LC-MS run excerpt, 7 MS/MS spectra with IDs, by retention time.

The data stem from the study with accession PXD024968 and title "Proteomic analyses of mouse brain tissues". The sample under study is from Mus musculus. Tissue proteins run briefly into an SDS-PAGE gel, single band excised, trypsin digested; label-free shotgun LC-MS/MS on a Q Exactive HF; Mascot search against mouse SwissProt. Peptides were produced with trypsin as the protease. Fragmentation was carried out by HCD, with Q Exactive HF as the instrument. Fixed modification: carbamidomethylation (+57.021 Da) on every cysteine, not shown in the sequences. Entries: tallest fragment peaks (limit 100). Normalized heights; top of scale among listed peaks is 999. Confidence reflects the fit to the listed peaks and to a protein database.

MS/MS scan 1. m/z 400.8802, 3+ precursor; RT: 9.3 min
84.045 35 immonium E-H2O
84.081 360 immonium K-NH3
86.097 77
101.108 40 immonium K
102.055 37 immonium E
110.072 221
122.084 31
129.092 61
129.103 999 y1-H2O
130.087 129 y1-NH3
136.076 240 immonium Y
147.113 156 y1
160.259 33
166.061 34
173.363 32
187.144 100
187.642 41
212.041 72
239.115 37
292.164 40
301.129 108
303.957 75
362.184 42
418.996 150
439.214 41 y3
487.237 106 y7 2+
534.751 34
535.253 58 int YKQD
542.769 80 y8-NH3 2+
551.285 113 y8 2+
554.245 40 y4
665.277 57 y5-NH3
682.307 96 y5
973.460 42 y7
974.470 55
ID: VKYKQDYEK
Est. probability: 0.99
Alternative assignments: none close
Molecular formula: C55H85N13O17 | Calculated mass: 1199.6186 Da | Precursor error: +0.1 ppm | Intensity explained: 68% | Cleavages seen: 6 of 8

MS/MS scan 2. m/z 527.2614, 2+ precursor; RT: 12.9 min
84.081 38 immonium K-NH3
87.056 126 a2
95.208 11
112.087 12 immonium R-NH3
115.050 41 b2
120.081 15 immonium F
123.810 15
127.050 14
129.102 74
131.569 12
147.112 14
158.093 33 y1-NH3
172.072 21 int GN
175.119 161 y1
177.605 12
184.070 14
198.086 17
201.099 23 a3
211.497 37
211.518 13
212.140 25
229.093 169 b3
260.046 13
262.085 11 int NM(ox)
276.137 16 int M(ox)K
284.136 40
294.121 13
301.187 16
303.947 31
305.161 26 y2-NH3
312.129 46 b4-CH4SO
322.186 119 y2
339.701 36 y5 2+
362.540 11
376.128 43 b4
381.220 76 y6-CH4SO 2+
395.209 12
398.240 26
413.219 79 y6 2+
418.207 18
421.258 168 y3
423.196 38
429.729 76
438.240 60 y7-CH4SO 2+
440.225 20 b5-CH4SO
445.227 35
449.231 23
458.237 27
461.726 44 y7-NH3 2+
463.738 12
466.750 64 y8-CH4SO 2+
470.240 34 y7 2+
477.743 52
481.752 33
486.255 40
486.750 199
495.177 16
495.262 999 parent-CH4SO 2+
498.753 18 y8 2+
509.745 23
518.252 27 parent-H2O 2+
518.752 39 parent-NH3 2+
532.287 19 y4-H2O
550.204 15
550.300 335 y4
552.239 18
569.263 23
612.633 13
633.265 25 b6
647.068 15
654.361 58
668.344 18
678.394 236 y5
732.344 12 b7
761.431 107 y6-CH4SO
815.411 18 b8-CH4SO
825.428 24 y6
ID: GGNM(ox)KEVFR
Est. probability: 0.99
Alternative assignments: none close
Molecular formula: C44H72N14O14S | Calculated mass: 1052.5073 Da | Precursor error: +0.9 ppm | Intensity explained: 74% | Cleavages seen: 8 of 8 | Species: Mus musculus

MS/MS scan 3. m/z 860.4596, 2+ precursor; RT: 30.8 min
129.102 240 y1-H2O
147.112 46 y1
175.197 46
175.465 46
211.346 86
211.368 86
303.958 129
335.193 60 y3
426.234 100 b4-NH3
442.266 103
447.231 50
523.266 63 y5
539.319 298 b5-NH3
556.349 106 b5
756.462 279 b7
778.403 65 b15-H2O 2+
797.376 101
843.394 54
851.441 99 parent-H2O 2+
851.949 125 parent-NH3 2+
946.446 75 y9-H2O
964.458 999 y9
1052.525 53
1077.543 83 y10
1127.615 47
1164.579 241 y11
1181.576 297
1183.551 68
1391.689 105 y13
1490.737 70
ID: KTVNLSIPQSETSSTK
Est. probability: 0.90
Alternative assignments: none close
Molecular formula: C72H126N20O28 | Calculated mass: 1718.9050 Da | Precursor error: -0.2 ppm | Intensity explained: 71% | Cleavages seen: 7 of 15 | Species: Mus musculus

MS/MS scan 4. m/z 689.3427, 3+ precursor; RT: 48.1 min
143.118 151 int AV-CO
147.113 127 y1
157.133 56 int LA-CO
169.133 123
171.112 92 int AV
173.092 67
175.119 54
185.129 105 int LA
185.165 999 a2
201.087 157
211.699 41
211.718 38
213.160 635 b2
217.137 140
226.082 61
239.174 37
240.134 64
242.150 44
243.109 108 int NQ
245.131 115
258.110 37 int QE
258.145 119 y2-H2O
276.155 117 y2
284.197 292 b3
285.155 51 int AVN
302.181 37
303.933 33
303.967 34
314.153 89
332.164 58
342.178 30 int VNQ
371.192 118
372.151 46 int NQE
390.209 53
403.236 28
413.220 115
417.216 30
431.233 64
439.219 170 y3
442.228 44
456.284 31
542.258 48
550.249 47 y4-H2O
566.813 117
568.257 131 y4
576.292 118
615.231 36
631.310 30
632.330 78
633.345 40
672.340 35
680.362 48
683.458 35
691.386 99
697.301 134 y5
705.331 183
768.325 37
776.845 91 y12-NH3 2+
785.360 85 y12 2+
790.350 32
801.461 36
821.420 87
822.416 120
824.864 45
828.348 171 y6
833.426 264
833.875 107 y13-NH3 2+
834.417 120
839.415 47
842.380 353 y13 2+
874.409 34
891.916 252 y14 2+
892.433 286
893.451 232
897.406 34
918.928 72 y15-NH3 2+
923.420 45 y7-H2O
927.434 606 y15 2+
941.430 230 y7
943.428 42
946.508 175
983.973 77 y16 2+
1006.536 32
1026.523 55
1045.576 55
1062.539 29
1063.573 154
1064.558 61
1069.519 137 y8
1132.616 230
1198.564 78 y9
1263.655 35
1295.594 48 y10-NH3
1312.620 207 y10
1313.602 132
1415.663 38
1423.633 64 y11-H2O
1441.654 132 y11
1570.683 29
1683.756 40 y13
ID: VLAVNQENEKLMEEYEK
Est. probability: 0.99
Alternative assignments: none close
Molecular formula: C89H144N22O32S | Calculated mass: 2065.0038 Da | Precursor error: +1.2 ppm | Intensity explained: 56% | Cleavages seen: 16 of 16 | Species: Mus musculus
Probably mixed in: IMSVIKEWGTGR/2 at m/z 688.87, with 175.119 [y1]; 245.131 [b2]; 332.164 [b3]; 390.209 [y4]; 431.233 [b4]; 576.292 [y5]; 705.331 [y6]; 833.426 [y7]; 946.508 [y8]; 1045.576 [y9]; 1132.616 [y10]; 1263.655 [y11]

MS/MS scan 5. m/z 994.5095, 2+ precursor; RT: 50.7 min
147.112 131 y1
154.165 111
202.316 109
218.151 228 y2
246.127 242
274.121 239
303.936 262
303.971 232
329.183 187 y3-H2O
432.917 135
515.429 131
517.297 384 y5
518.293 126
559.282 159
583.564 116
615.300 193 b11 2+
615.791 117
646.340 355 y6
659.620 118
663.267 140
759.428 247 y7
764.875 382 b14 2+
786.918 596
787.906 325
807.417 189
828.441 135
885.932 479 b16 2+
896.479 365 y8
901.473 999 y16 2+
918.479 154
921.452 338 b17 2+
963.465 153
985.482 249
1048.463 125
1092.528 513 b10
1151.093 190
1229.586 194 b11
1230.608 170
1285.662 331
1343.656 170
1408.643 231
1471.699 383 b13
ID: ADSGRYELTVHLEGLEAK
Est. probability: 0.90
Alternative assignments: none close
Molecular formula: C86H138N24O30 | Calculated mass: 1987.0011 Da | Precursor error: +1.7 ppm | Intensity explained: 51% | Cleavages seen: 8 of 17 | Species: Mus musculus

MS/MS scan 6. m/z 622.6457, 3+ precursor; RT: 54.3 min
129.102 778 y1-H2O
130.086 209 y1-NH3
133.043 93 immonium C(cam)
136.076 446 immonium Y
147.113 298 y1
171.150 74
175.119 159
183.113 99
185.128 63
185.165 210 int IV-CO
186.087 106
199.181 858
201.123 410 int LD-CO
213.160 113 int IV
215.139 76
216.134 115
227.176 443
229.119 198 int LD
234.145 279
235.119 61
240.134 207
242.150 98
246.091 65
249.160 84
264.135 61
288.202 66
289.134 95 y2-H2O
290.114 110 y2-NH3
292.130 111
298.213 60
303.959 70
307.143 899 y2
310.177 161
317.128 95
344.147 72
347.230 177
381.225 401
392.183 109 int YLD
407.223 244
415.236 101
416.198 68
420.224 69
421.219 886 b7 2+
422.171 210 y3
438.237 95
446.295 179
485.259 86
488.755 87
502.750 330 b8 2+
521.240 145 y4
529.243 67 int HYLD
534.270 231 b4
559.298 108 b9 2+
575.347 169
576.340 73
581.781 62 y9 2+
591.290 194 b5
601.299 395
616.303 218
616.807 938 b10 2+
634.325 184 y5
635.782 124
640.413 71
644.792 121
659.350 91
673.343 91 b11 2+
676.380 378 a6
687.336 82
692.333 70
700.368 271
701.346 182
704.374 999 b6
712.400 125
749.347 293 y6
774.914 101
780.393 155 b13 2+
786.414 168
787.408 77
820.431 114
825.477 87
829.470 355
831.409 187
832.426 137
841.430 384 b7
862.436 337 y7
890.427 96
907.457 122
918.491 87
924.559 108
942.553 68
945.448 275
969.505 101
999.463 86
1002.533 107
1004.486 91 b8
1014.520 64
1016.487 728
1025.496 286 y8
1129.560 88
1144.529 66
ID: VRYDGIHYLDIVDCK
Est. probability: 0.99
Alternative assignments: none close
Molecular formula: C83H128N22O25S | Calculated mass: 1864.9142 Da | Precursor error: +0.6 ppm | Intensity explained: 50% | Cleavages seen: 11 of 14 | Species: Mus musculus

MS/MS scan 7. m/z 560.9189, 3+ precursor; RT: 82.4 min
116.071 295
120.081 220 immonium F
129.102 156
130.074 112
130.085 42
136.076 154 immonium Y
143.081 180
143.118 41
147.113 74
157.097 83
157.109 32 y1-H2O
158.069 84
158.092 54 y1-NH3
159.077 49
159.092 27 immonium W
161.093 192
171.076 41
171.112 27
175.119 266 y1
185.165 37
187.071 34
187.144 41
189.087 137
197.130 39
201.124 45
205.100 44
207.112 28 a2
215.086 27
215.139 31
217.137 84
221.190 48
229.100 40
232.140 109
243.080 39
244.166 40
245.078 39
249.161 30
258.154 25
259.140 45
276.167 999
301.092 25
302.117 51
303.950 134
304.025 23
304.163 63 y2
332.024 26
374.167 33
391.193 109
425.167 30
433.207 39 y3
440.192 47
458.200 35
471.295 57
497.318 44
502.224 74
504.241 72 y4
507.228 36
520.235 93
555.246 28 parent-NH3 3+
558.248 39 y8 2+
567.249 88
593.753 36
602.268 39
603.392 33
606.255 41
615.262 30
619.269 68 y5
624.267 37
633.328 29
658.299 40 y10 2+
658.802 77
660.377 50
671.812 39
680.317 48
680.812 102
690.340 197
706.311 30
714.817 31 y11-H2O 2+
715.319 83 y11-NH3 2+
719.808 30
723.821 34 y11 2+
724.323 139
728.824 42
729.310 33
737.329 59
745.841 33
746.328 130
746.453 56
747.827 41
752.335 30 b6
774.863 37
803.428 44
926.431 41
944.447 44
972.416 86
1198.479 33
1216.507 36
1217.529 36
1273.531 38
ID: YAMTVWYFDAEER
Est. probability: 0.99
Alternative assignments: none close
Molecular formula: C78H105N17O23S | Calculated mass: 1679.7290 Da | Precursor error: +3.5 ppm | Intensity explained: 18% | Cleavages seen: 9 of 12 | Species: Mus musculus